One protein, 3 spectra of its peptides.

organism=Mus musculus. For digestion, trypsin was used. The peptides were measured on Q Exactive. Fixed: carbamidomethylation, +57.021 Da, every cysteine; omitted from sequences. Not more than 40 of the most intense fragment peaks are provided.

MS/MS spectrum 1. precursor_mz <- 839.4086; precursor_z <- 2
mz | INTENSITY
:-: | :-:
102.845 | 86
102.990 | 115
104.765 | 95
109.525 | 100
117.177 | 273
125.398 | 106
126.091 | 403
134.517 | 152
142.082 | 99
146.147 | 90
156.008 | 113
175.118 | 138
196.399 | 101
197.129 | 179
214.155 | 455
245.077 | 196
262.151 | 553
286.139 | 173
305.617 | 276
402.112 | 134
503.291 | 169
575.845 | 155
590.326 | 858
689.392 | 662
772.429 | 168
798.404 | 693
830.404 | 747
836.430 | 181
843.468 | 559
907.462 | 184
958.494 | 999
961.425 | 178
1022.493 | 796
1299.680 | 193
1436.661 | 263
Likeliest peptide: QLDEK[Acetyl]DAM[Oxidation]VSQLSR - near certain, 99%
Peak annotations: {"y9-CH4SO": 958.494, "y5": 590.326, "y9": 1022.493, "parent-H2O++": 830.404, "y6": 689.392, "y8-CH4SO": 843.468, "y2": 262.151, "a2": 214.155, "K(ac)-NH3 immonium": 126.091, "y12": 1436.661, "int(DE)": 245.077, "y8": 907.462, "y7": 836.430, "int(K[Acetyl]D)": 286.139, "y4": 503.291, "y7-CH4SO": 772.429, "y1": 175.118}

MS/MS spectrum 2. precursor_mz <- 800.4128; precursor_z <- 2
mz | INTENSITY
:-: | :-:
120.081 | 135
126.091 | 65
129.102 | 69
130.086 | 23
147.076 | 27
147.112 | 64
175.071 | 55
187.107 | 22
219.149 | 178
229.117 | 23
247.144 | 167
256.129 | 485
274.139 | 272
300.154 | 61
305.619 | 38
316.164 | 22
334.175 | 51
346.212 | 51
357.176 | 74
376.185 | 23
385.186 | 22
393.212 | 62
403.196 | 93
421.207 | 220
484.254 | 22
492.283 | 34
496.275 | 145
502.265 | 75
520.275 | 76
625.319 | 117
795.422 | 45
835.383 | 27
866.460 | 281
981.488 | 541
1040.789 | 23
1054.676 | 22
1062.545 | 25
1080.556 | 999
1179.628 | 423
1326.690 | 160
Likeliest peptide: SSVFVVDAK[Acetyl]ESYVK - near certain, 99%
Peak annotations: {"y9": 1080.556, "y8": 981.488, "b3-H2O": 256.129, "y10": 1179.628, "y7": 866.460, "b3": 274.139, "b4": 421.207, "int(VF-CO)": 219.149, "int(VF)": 247.144, "y11": 1326.690, "y4": 496.275, "F immonium": 120.081, "y5": 625.319, "b4-H2O": 403.196, "b5": 520.275, "b5-H2O": 502.265, "int(DAK[Acetyl])": 357.176, "y1-H2O": 129.102, "K(ac)-NH3 immonium": 126.091, "y1": 147.112, "a4": 393.212, "int(K[Acetyl]E)": 300.154, "b2": 175.071, "int(SVF)": 334.175, "int(VFV)": 346.212, "y6": 795.422, "a5": 492.283, "a2": 147.076, "y9-H2O": 1062.545, "y1-NH3": 130.086, "int(SVF-H2O)": 316.164, "int(SV)": 187.107}

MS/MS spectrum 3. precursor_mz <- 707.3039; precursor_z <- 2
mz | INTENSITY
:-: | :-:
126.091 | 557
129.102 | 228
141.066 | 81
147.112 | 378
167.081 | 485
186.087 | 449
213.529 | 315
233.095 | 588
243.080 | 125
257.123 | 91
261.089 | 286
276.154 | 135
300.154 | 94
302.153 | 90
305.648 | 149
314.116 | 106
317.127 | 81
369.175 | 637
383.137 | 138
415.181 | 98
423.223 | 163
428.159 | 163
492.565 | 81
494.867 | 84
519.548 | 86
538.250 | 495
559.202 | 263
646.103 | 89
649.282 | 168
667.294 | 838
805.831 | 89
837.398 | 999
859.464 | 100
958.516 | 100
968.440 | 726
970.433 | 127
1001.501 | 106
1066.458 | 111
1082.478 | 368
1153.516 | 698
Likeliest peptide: EMANMK[Acetyl]EDFEK - near certain, 99%
Peak annotations: {"y6": 837.398, "y5": 667.294, "y7": 968.440, "y9": 1153.516, "a2": 233.095, "K(ac)-NH3 immonium": 126.091, "y4": 538.250, "int(AN)": 186.087, "y1": 147.112, "y8": 1082.478, "b2": 261.089, "b5-H2O": 559.202, "y1-H2O": 129.102, "y5-H2O": 649.282, "y3": 423.223, "b4-H2O": 428.159, "y2": 276.154, "b2-H2O": 243.080, "b3-H2O": 314.116, "int(K[Acetyl]ED)": 415.181, "int(K[Acetyl]E)": 300.154, "int(MK[Acetyl])": 302.153, "int(MAN)": 317.127}

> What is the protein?
Myosin-4 (Myh4, Q5SX39).